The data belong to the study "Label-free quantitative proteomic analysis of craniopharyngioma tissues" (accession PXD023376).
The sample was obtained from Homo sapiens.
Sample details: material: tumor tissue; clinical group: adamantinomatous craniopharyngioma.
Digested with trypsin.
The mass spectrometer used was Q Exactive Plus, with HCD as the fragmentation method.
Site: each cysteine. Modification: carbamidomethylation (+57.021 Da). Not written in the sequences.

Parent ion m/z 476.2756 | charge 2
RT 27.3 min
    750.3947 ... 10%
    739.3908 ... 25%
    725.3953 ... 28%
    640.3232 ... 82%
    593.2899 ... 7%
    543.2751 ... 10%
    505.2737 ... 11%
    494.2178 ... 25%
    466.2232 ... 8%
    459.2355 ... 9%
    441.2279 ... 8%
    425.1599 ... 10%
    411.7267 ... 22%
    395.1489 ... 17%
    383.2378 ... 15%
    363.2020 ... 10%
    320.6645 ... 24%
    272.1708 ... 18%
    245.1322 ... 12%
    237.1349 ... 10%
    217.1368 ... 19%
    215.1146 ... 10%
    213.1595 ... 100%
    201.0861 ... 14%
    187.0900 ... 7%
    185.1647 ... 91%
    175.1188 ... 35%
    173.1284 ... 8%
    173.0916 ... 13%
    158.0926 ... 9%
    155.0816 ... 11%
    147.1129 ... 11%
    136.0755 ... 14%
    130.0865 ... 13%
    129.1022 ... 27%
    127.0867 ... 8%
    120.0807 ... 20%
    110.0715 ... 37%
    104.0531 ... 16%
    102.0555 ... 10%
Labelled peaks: 110.0715 is H immonium; 129.1022 is y1-H2O; 130.0865 is y1-NH3; 147.1129 is y1; 185.1647 is a2; 213.1595 is b2; 237.1349 is int. HV; 320.6645 is y5^2; 383.2378 is y3; 395.1489 is int. PCH; 494.2178 is int. VPCH; 543.2751 is y4; 640.3232 is y5; 739.3908 is y6
Best candidate: VLVPCHVK (prob. 0.99)
PTMs: only the fixed ones; Molecular formula: C43H74N12O10S; Monoisotopic mass: 950.5372 Da; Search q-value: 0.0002; Protein's organism: Homo sapiens; Neutral mass: 950.537 Da